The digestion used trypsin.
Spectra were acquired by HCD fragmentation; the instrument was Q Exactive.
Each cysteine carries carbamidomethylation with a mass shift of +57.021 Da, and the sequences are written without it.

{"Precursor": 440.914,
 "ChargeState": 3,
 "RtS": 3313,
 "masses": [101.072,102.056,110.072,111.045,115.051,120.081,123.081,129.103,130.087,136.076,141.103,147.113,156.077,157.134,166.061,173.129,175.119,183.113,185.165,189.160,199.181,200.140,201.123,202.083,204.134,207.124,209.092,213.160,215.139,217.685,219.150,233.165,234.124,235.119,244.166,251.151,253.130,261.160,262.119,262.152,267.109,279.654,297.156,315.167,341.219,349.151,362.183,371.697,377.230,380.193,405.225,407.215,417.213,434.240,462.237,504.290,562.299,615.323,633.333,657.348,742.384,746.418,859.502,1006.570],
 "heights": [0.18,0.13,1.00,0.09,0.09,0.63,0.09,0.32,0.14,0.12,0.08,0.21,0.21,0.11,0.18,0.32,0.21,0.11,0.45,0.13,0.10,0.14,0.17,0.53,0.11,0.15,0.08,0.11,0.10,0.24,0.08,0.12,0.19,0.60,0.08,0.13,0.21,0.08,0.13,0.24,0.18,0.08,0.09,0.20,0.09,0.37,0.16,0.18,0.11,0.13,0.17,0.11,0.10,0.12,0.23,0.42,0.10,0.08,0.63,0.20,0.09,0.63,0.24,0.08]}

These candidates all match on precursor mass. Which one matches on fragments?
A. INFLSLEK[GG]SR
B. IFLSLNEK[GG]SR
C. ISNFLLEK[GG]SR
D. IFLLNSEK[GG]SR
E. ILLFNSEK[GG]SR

Candidate C.

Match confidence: near certain, 99%
Fragment ions:
mz,ion
746.418,y5
633.333,y4
120.081,imm F
504.290,y3
349.151,internal SNF
173.129,a2
262.152,y2
859.502,y6
462.237,b4
175.119,y1
315.167,b3
201.123,b2
102.056,imm E
434.240,a4
183.113,b2-H2O
297.156,b3-H2O
615.323,y4-H2O
1006.570,y7